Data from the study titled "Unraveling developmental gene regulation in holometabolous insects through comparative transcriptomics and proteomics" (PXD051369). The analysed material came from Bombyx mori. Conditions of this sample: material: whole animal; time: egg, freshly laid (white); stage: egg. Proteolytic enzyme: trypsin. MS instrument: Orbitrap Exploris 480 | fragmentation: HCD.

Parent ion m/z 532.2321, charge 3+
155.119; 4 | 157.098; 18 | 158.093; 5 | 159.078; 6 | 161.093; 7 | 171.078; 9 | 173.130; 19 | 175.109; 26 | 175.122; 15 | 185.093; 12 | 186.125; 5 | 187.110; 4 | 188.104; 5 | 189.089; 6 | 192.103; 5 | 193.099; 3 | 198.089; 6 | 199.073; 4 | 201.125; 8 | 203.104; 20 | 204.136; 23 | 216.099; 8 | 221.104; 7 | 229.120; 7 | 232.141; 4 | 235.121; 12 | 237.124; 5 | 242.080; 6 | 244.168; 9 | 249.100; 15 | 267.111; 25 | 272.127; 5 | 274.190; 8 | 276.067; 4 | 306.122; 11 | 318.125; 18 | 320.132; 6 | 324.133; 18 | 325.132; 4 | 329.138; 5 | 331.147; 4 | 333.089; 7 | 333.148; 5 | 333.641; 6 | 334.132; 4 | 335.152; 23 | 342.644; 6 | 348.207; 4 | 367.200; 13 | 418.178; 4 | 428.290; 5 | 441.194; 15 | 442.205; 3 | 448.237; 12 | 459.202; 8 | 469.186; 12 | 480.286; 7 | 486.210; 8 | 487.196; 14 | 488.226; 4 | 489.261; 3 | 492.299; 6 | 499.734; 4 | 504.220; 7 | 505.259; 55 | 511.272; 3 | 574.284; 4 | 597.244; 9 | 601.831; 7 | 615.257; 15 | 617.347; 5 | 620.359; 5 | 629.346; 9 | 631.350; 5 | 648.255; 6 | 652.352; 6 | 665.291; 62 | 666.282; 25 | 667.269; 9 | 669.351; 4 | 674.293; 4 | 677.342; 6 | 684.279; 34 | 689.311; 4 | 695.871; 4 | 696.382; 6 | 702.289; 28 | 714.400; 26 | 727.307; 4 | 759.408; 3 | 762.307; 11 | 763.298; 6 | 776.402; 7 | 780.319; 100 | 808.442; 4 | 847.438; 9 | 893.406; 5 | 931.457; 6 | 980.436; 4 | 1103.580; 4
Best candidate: EHGYQSIDC[Carbamidomethyl]GIC[Carbamidomethyl]R (0.99)
Chemical formula: C64H99N21O23S2; Precursor mass error: +5.0 ppm; Share of listed intensity explained: 56%; Backbone bonds with an ion: 11 of 12; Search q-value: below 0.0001; Source protein: Gephyrin (BmGphn, A0A2Z6BY24); Observed mass: 1593.674 Da; Order taken from the database: E1-H2
Annotated peaks: 158.09 is y1-NH3, 173.13 is int. SI-CO, 175.12 is y1, 188.10 is int. QS-CO, 198.09 is int. QS-H2O, 201.13 is int. SI, 216.10 is int. QS, 229.12 is int. ID, 249.10 is b2-H2O, 267.11 is b2, 276.07 is int. DC[Carbamidomethyl], 306.12 is b3-H2O, 318.13 is y2-NH3, 324.13 is b3, 331.15 is int. C[Carbamidomethyl]GI, 333.09 is int. DC[Carbamidomethyl]G, 333.15 is y5 2+, 335.15 is y2, 342.64 is b6-H2O 2+, 448.24 is y3, 459.20 is a4, 469.19 is b4-H2O, 486.21 is int. HGYQ, 487.20 is b4, 505.26 is y4, 597.24 is b5-H2O, 615.26 is b5, 665.29 is y5, 674.29 is a6, 684.28 is b6-H2O, 702.29 is b6, 762.31 is y6-H2O, 763.30 is y6-NH3, 780.32 is y6, 893.41 is y7, 980.44 is y8